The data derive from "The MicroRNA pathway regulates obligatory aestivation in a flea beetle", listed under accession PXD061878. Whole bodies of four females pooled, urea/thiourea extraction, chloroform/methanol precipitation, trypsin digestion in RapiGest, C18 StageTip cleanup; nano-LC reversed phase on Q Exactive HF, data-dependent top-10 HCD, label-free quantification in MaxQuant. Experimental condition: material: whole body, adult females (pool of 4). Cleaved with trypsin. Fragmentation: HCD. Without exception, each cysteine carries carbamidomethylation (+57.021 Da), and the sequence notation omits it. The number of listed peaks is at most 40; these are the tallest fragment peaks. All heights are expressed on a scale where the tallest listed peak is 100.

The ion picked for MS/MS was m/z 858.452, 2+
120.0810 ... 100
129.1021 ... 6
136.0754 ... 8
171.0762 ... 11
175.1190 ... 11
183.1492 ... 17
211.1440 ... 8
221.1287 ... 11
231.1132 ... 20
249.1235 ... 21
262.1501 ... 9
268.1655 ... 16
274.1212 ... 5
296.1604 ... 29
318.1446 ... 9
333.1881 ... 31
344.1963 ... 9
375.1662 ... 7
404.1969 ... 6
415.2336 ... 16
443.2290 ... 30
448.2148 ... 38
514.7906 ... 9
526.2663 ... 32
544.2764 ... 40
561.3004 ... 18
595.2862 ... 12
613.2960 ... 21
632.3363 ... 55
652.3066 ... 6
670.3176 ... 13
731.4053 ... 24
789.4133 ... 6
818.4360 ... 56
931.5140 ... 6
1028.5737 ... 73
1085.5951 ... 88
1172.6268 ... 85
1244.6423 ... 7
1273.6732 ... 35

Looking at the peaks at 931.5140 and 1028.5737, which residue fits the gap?
Observed difference: 97.0597. Matching residue: proline (P). Residue mass: 97.0528.

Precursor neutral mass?
Using (m/z − 1.00728) × 2, the mass is 1714.889 Da.

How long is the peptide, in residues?
17 residues in total.

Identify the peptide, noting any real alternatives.
(pyro)-QAIFTSGPISVAIDASR - almost certain

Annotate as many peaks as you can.
imm(F) at 120.0810, y11 at 1085.5951, y12 at 1172.6268, y10 at 1028.5737, y8 at 818.4360, y6 at 632.3363, b5 at 544.2764, y4 at 448.2148, y13 at 1273.6732, b5-H2O at 526.2663, y3 at 333.1881, b4 at 443.2290, b3 at 296.1604, y7 at 731.4053, b6-H2O at 613.2960, int. FT at 249.1235, int. FT-H2O at 231.1132, y5 at 561.3004, int. PI-CO at 183.1492, a4 at 415.2336, a3 at 268.1655, b7-H2O at 670.3176, y1 at 175.1190, int. FT-CO at 221.1287, y2 at 262.1501, y10^2 at 514.7906, int. PI at 211.1440, y9 at 931.5140

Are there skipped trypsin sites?
No missed sites.

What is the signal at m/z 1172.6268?
m/z 1172.6268 is y12: the last 12 residues (SGPISVAIDASR), charge 1+.

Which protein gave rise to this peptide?
Digestive cysteine proteinase 1 (PSYICH_LOCUS10579, A0A9P0D2I4), residues 453 to 469.

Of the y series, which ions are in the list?
y1, y2, y3, y4, y5, y6, y7, y8, y9, y10, y11, y12 and y13.